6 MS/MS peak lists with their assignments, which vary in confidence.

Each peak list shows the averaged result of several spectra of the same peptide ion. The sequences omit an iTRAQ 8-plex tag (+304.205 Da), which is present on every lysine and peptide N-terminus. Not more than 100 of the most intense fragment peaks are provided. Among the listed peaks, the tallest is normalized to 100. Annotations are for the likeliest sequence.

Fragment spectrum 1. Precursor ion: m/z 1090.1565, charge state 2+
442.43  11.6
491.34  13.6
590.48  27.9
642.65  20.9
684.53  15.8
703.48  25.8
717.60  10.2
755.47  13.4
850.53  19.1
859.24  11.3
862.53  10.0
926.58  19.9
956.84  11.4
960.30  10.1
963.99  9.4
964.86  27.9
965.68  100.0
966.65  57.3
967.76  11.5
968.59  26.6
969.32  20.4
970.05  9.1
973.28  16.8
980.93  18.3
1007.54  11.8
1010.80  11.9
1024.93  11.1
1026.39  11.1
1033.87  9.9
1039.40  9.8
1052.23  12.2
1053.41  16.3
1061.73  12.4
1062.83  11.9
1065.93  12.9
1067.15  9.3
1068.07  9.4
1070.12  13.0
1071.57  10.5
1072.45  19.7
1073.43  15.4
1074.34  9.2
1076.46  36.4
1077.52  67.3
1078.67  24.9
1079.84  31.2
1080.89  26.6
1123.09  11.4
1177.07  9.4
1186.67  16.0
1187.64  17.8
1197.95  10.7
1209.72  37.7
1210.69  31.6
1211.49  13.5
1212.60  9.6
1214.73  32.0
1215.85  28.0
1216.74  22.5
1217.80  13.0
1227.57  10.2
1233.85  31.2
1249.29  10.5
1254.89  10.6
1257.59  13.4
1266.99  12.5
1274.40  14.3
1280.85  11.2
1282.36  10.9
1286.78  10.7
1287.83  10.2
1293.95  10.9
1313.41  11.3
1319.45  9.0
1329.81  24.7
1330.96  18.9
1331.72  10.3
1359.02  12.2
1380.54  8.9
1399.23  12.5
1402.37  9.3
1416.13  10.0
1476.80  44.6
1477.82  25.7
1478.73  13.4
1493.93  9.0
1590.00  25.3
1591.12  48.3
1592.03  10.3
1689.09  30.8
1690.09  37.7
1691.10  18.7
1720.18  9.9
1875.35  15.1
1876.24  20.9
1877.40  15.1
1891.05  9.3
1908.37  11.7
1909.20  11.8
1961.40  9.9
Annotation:
ion	m/z
y4	442.43
y7 +LSI	755.47
y9 +PL	965.68
y11 +LH	1215.85
y12 +N	1329.81
y13 +F	1476.80
y14 +L	1590.00
y15 +V	1689.09
b1 +W	491.34
b2 +V	590.48
b3 +L	703.48
b4 +F	850.53
b6 +NL	1077.52
b7 +H	1214.73
a7	1186.67
y9 M+1	966.65
b6 M+1	1078.67
y11 M+1	1216.74
y12 M+1	1330.96
y13 M+1	1477.82
y15 M+1	1690.09
Sequence: WVLFNLHPLLSIGLPR
Probability correct: 99%

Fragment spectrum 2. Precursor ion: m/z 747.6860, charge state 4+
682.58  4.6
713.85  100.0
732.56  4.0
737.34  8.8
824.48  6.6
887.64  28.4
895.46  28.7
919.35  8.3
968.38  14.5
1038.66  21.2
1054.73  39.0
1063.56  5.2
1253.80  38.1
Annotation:
ion	m/z
b7	1054.73
Sequence: TFPVSAFVVPEVEKPATEK
Probability correct: 60%

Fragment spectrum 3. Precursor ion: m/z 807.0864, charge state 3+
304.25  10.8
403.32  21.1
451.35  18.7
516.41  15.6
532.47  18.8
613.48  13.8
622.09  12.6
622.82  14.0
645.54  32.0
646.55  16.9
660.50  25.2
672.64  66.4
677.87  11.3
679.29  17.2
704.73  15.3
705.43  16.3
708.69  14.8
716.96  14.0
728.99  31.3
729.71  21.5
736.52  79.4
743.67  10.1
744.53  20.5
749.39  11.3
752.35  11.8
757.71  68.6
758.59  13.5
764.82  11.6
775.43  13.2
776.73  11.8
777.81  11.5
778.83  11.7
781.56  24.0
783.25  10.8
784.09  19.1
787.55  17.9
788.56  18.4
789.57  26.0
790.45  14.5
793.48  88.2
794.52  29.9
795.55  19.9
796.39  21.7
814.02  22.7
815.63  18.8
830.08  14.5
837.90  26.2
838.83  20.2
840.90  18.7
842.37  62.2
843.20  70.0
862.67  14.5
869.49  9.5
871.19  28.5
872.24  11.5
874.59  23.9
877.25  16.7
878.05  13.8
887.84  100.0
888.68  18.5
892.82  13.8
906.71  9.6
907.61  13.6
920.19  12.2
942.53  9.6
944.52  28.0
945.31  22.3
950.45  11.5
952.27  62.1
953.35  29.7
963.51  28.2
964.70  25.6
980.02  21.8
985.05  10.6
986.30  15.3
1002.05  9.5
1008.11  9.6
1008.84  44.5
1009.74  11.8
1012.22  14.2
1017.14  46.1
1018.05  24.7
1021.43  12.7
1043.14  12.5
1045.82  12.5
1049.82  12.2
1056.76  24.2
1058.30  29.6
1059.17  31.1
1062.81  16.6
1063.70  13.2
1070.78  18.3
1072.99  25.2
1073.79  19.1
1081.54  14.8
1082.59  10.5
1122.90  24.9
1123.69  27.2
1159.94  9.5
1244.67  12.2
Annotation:
ion	m/z
y2 +ER	304.25
y4 +DL	532.47
y5 +F	679.29
y6 +G	736.52
y7 +G	793.48
y8 +I	906.71
y9 +G	963.51
y14++	784.09
b7	1081.54
b8 +Y	1244.67
b9++ +V	672.64
b10++ +L	728.99
b11++ +G	757.71
b12++ +I	814.02
b13++ +G	842.37
b14++ +G	871.19
b16++ +FD	1002.05
y7 M+1	794.52
b7 M+1	1082.59
Sequence: YGNVDLDYVLGIGGFDLER
Probability correct: 99%

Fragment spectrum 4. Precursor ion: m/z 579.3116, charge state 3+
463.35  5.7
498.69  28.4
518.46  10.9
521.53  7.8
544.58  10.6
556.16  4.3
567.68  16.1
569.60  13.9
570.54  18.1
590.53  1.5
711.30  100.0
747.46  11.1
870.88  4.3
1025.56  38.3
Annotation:
ion	m/z
y4	518.46
y9	1025.56
b2 +SA	463.35
b4 +TM(+15.99)	711.30
b8-H2O++	544.58
Sequence: SATM(+15.99)PPEALEITR
Probability correct: 90%

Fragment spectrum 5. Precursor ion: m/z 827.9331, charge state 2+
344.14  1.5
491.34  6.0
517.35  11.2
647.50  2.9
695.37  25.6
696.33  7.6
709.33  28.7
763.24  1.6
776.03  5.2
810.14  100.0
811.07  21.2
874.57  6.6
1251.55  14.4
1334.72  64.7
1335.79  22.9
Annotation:
ion	m/z
y12	1251.55
b2 +VL	517.35
b10	1334.72
b10 M+1	1335.79
Sequence: VLNLEEGGAFTNS
Probability correct: 90%

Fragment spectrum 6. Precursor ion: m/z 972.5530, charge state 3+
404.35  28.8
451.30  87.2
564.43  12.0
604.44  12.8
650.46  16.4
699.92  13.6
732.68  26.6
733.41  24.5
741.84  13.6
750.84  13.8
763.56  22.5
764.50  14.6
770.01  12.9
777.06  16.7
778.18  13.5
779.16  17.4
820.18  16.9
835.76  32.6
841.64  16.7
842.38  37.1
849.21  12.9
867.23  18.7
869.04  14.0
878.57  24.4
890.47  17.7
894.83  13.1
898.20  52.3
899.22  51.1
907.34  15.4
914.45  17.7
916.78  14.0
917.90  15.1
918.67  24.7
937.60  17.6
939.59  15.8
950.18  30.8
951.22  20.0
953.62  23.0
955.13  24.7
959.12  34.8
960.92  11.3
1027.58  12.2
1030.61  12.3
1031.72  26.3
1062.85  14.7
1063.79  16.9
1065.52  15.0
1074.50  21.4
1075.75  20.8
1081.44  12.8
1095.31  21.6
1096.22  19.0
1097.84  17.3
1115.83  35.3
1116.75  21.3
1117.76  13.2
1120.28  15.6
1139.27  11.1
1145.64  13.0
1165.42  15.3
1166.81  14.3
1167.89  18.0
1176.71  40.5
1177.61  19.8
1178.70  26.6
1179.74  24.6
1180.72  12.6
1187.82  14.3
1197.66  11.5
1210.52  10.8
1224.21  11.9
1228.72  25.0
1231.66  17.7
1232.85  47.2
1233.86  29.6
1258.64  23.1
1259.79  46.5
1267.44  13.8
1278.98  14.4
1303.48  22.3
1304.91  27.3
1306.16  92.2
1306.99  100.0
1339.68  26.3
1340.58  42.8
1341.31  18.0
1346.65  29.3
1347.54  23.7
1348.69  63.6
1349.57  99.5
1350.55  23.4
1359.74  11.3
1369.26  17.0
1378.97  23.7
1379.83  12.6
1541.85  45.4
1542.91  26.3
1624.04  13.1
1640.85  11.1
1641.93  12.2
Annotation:
ion	m/z
y1 +K	451.30
y2 +L	564.43
y5 +M(+15.99)DL	939.59
y7 +AA	1081.44
y8 +M(+15.99)	1228.72
b1 +V	404.35
b4 +FLV	763.56
b5 +D	878.57
b8 +PVL	1187.82
b9 +A	1258.64
b10 +T	1359.74
b16++	953.62
b18++ +AM(+15.99)	1062.85
b19++ +D	1120.28
b20++ +L	1176.71
b14-H2O++	835.76
y12++ or b13-H2O++	779.16
Sequence: VFLVDPVLATGGTIM(+15.99)AAM(+15.99)DLLK
Probability correct: 90%

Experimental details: The sample was prepared from Arabidopsis thaliana. Acquired with CID fragmentation. Fragment tolerance: 0.5 m/z.